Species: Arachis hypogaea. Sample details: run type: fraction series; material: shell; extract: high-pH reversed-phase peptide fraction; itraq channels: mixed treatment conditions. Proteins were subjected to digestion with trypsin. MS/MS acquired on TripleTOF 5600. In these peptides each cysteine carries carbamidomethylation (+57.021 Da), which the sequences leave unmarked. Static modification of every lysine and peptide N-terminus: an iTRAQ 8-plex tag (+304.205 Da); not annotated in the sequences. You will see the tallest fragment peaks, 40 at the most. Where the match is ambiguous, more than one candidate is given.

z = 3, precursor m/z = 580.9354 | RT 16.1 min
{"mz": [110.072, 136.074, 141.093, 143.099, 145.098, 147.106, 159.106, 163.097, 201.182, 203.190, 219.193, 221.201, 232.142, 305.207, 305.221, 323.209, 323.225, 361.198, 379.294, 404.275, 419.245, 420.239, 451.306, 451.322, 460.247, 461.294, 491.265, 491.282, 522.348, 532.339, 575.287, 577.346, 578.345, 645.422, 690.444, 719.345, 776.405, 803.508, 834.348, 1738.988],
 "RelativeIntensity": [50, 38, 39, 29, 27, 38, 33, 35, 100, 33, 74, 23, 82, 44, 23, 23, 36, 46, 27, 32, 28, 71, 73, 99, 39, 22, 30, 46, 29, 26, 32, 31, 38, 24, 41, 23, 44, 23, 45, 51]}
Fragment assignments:
232.142: y2 +GR
460.247: y4 +LD
575.287: y5 +N[Deamidated]
719.345: y7 +GS
834.348: y8 +N[Deamidated]
420.239: b1 +D
491.282: b2 +A
776.405: b5 +IDG
Match: DAIDGMN[Deamidated]GSN[Deamidated]LDGR
Est. probability: 98%
Mods: deamidation on N7 and deamidation on N10 | Molecular formula: C62[13C]7H113N20[15N]O29S | Calculated mass: 1739.7939 Da | Mass error: -5.5 ppm | Intensity explained: 23% | Bond coverage: 8 of 13 | Measured neutral mass: 1739.784 Da | Stretches of unproven order: I3-G5, G8-S9, L11-D12, G13-R14